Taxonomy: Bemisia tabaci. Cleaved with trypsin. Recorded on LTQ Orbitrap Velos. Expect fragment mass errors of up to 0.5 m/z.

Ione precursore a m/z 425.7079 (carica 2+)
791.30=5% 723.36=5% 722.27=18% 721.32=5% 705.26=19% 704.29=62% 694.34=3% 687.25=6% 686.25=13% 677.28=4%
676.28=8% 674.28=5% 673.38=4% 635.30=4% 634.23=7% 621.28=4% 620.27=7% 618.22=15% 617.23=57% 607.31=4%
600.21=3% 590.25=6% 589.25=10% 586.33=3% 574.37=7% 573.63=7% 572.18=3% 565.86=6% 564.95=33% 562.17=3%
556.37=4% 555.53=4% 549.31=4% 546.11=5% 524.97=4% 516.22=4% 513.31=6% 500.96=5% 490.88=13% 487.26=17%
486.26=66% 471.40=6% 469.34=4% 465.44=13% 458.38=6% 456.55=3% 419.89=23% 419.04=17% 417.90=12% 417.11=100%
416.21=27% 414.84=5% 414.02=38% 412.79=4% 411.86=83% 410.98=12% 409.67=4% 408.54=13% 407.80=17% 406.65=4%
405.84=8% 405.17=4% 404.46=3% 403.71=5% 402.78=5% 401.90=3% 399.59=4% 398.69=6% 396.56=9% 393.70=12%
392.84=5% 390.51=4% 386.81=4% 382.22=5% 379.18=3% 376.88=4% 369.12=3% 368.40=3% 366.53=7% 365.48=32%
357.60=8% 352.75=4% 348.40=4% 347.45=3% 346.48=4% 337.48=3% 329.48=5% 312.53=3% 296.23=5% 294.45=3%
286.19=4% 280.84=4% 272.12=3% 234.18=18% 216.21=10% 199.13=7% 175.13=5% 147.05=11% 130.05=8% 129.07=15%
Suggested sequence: REAEMSK
Confidence: fairly confident, 95%
Modifications: none | Calculated monoisotopic mass: 849.4015 Da | Precursor mass error: -0.2 ppm | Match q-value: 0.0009 | Source protein: Myosin heavy chain, muscle (BEMITA_LOCUS1370, A0A9P0A0Z4) | Position in protein: 1169-1175 | Organism: Bemisia tabaci | Measured neutral mass: 849.401 Da | Order taken from the database: A3-E4
Ions assigned: 129.07: y1-18 or a1; 147.05: y1; 216.21: y2-18; 234.18: y2; 286.19: b2; 417.11: precursor-18(2+); 486.26: b4; 487.26: b4+i; 589.25: a5; 600.21: b5-17; 617.23: b5; 618.22: b5+i; 676.28: y6-18 or a6; 686.25: b6-18; 694.34: y6; 704.29: b6; 705.26: b6+i